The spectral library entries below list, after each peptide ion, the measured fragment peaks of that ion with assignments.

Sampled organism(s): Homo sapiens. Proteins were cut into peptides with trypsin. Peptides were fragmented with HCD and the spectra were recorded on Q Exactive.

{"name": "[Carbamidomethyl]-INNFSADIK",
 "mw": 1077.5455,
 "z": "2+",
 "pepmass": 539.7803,
 "mz": [101.071, 120.081, 127.050, 129.102, 130.087, 133.043, 143.118, 147.113, 173.129, 175.119, 181.062, 187.108, 193.097, 197.128, 198.088, 198.124, 213.088, 213.124, 215.103, 221.103, 229.093, 234.125, 240.135, 260.197, 262.119, 269.125, 285.156, 306.180, 328.114, 399.199, 408.105, 469.241, 499.179, 517.276, 533.294, 680.360, 744.400, 794.407, 891.423, 908.448],
 "intensity": [3, 9, 5, 15, 7, 4, 100, 15, 6, 12, 3, 7, 8, 5, 6, 15, 3, 6, 3, 4, 4, 4, 6, 19, 5, 4, 7, 5, 5, 4, 4, 9, 9, 8, 7, 5, 4, 9, 5, 11],
 "annotation": ["", "immonium F", "", "y1-H2O", "y1-NH3", "", "a1", "y1", "", "", "", "", "", "", "", "", "", "", "", "", "NN internal", "NF-CO internal", "", "y2", "NF internal", "", "b2", "", "", "b3", "", "", "", "", "y5", "y6", "", "y7", "y8-NH3", "y8"]}
Match confidence: very likely, 90%